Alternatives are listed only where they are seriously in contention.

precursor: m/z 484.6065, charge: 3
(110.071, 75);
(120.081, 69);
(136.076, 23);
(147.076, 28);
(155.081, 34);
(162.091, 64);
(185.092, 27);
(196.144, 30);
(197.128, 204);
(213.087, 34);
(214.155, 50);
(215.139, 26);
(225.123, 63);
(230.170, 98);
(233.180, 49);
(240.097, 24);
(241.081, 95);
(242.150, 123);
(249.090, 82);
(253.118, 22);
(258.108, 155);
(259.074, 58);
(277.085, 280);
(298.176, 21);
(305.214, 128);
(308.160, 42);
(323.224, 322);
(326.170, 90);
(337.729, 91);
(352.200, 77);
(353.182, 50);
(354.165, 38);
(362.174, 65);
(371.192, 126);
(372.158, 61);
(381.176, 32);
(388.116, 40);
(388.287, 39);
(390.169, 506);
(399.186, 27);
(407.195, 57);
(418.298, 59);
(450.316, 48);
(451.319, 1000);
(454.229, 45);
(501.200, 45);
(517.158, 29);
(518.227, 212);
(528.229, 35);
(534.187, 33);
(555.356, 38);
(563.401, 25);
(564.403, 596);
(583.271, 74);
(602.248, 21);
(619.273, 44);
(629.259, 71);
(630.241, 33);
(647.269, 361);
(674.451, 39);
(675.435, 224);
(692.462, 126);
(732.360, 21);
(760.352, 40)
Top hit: M[Oxidation]ELQEIQLK[TMTpro] 50%; alternatively M[Oxidation]EIQEIQLK[TMTpro] 50%
Neutral mass: 1450.798 Da
Identified fragments (best match): 213.09 b2-CH4SO; 214.16 internal-LQ-CO; 240.10 internal-QE-H2O; 242.15 internal-LQ; 249.09 a2; 258.11 internal-QE; 259.07 b2-H2O; 277.09 b2; 305.21 tag ion; 326.17 b3-CH4SO; 353.18 internal-ELQ-H2O; 362.17 a3; 371.19 internal-ELQ; 372.16 b3-H2O; 390.17 b3; 451.32 y1; 454.23 b4-CH4SO; 501.20 b4-NH3; 518.23 b4; 564.40 y2; 583.27 b5-CH4SO; 619.27 a5; 629.26 b5-H2O; 630.24 b5-NH3; 647.27 b5; 674.45 y3-H2O; 675.44 y3-NH3; 692.46 y3; 732.36 a6; 760.35 b6

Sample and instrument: Organism: Homo sapiens. Protease: trypsin. Note that the data were acquired on Orbitrap Exploris 480 with HCD fragmentation.